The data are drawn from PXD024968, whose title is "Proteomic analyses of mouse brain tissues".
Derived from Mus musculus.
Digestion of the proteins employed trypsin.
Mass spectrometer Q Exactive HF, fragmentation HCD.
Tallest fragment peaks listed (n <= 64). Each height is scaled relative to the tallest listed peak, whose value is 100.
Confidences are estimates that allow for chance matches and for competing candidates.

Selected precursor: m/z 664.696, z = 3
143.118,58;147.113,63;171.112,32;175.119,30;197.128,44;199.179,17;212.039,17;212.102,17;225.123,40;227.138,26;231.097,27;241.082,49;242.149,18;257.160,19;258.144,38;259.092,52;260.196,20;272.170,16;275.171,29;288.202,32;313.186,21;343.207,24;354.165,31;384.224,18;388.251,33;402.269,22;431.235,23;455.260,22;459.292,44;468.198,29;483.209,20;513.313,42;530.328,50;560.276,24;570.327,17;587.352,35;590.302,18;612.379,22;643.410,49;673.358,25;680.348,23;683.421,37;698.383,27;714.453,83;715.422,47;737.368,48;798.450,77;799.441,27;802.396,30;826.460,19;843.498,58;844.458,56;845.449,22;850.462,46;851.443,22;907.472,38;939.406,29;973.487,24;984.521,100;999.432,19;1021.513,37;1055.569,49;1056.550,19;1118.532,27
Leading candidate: AVGPHQFLGNQEAIQAAIK (99%)
Elemental formula: C89H142N26O26; Monoisotopic mass: 1991.0589 Da; Matched intensity: 33%; Source protein: Bisphosphoglycerate mutase (Bpgm, P15327); Position in protein: 228-246; Species: Mus musculus; Precursor neutral mass: 1991.066 Da; Stretches of unproven order: A1-V2, G3-Q6
What each peak is:
143.118,58 a2+;147.113,63 y1+;171.112,32 b2+;175.119,30 ?;197.128,44 ?;199.179,17 ?;212.039,17 ?;212.102,17 ?;225.123,40 ?;227.138,26 ?;231.097,27 ?;241.082,49 ?;242.149,18 ?;257.160,19 y5-NH3++;258.144,38 ?;259.092,52 ?;260.196,20 y2+;272.170,16 ?;275.171,29 ?;288.202,32 ?;313.186,21 int(AIQ);343.207,24 ?;354.165,31 ?;384.224,18 int(AIQA);388.251,33 ?;402.269,22 y4+;431.235,23 ?;455.260,22 ?;459.292,44 ?;468.198,29 ?;483.209,20 ?;513.313,42 ?;530.328,50 y5+;560.276,24 ?;570.327,17 ?;587.352,35 ?;590.302,18 b6+;612.379,22 ?;643.410,49 y6+;673.358,25 ?;680.348,23 int(PHQFLG);683.421,37 ?;698.383,27 ?;714.453,83 y7+;715.422,47 ?;737.368,48 b7+;798.450,77 ?;799.441,27 ?;802.396,30 ?;826.460,19 y8-NH3+;843.498,58 y8+;844.458,56 ?;845.449,22 ?;850.462,46 b8+;851.443,22 ?;907.472,38 b9+;939.406,29 ?;973.487,24 ?;984.521,100 ?;999.432,19 ?;1021.513,37 b10+;1055.569,49 ?;1056.550,19 ?;1118.532,27 ?